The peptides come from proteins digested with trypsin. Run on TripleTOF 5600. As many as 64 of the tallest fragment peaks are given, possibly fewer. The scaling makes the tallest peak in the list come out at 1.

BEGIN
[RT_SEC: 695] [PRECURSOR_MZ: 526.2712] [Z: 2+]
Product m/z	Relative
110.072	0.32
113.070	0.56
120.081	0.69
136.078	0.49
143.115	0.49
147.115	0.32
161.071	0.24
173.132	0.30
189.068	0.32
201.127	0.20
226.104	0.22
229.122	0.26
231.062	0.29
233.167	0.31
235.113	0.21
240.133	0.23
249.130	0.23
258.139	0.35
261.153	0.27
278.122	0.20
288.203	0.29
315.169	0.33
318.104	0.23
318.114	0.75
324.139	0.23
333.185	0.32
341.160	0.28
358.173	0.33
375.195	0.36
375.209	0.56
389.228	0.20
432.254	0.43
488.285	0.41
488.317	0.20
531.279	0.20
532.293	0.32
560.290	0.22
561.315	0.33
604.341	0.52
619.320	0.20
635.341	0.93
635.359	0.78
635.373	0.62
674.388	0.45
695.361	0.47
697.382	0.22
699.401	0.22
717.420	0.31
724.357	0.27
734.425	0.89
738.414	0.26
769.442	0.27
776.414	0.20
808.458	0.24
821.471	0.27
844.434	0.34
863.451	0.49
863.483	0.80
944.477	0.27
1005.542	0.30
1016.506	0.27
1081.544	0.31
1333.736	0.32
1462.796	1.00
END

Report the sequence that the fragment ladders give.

Charge 2+ and m/z 526.2712 put the neutral mass of the precursor at 1050.528 Da.

y series, C-terminal end first, starting from the mass of water plus a proton (19.018):
y1 147.115: +128.097 = K
y2 261.153: +114.038 = N
y3 375.195: +114.042 = N
y4 488.285: +113.090 = L/I
y5 635.359: +147.074 = F
y6 734.425: +99.066 = V
y7 863.451: +129.026 = E
From the last y ion to the whole peptide (MH+): 188.08 = a gap (could be S + T, in either order)

b series, read from the N-terminus, starting from a proton (1.007):
b2 189.068: +188.061 = a gap (could be G + M, or S + T, in either order)
b3 318.114: +129.046 = E

So far the sequence reads <gap 188.061>EVFLNNK, with masses in place of the unread parts. Leu and Ile weigh the same, so both are written L.

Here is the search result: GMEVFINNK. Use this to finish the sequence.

Gap 188.061 -> GM (188.062)
The whole peptide comes to 1050.517 Da, against 1050.528 measured.

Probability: 0.99
Fragment matches: imm. F = 120.081 | y1 = 147.115 | b2 = 189.068 | y2 = 261.153 | b3 = 318.114 | y3-NH3 = 358.173 | y3 = 375.195 | y4 = 488.285 | y5 = 635.359 | y6 = 734.425 | y7 = 863.451